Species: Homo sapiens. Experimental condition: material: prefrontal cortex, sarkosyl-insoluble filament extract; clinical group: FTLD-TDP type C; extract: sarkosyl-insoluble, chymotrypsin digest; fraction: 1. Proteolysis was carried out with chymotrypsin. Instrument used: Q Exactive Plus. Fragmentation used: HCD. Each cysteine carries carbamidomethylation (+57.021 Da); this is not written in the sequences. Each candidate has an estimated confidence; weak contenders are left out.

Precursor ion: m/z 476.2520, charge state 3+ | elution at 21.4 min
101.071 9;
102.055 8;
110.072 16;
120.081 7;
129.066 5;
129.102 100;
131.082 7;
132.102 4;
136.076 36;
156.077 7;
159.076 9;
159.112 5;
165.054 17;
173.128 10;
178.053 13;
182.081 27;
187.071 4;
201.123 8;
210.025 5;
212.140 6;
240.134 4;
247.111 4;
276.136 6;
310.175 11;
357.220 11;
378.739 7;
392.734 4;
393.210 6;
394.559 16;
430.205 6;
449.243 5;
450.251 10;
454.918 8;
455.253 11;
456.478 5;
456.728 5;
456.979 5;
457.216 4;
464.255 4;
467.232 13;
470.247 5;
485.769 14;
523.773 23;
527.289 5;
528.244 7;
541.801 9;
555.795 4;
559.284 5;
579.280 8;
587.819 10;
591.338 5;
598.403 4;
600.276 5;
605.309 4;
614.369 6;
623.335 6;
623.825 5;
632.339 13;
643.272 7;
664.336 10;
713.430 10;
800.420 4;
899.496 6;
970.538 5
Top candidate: VKRLTDADAM(+15.99)KY - firm, 99%
Modified residues: oxidation on M10 | Elemental formula: C61H103N17O20S | Theoretical neutral mass: 1425.7286 Da | Precursor mass error: +3.9 ppm | Explained intensity: 36% | Cleavages seen: 8 of 11 | Protein: ATP synthase F(1) complex subunit alpha, mitochondrial (ATP5F1A, P25705) | Taxon: Homo sapiens | Observed mass: 1425.734 Da
Explained peaks:
136.08,immonium Y
182.08,y1
310.18,y2
357.22,b6++
392.73,b7++
393.21,y3-CH4SO
450.25,b8++
454.92,precursor-CH4SO+++
455.25,precursor-CH4SO+++ iso1
457.22,y3
470.25,precursor-H2O+++
485.77,b9++
528.24,y4
559.28,b10++
579.28,y5-CH4SO
598.40,b5
623.34,b11++
632.34,y11-CH4SO++
643.27,y5
664.34,y11++
713.43,b6
899.50,b8
970.54,b9